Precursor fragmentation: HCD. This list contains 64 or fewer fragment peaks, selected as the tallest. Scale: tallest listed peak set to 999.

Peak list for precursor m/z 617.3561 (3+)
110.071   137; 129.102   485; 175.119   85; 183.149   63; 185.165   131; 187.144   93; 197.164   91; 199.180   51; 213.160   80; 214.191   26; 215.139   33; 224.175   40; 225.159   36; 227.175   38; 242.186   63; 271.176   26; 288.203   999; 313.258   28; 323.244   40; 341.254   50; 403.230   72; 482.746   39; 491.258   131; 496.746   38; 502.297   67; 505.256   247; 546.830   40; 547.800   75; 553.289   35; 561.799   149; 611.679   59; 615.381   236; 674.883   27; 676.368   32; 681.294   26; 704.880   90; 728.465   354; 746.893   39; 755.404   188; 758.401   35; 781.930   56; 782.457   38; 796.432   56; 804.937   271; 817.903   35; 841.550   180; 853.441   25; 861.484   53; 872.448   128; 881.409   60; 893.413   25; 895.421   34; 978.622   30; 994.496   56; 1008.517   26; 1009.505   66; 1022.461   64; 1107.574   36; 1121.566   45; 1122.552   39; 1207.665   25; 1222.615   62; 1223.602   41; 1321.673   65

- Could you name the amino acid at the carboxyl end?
  R, arginine.

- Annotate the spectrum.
  175.119  y1
288.203  y2
403.230  y3
502.297  y4
615.381  y5
728.465  y6
841.550  y7
546.830  y9++
676.368  y12++
704.880  y13++
755.404  y14++
804.937  y15++
861.484  y16++
242.186  b2
341.254  b3
758.401  b8
872.448  b9
1009.505  b10
505.256  b10++
561.799  b11++
674.883  b13++
781.930  b15++
271.176  y2-NH3
746.893  y14-NH3++
796.432  y15-NH3++
224.175  b2-H2O
225.159  b2-NH3
323.244  b3-H2O
496.746  b10-NH3++
553.289  b11-NH3++
214.191  a2
313.258  a3
611.679  p-NH3+++
185.165  IV-CO internal
199.180  LI-CO internal
213.160  IV internal
227.175  LI internal
110.071  H immonium

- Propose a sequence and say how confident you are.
  KIVTGGSDNHLILVDLR [near certain]

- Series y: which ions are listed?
  y1, y2, y3, y4, y5, y6, y7, y9, y12, y13, y14, y15 and y16.

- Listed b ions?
  b2, b3, b8, b9, b10, b11, b13 and b15.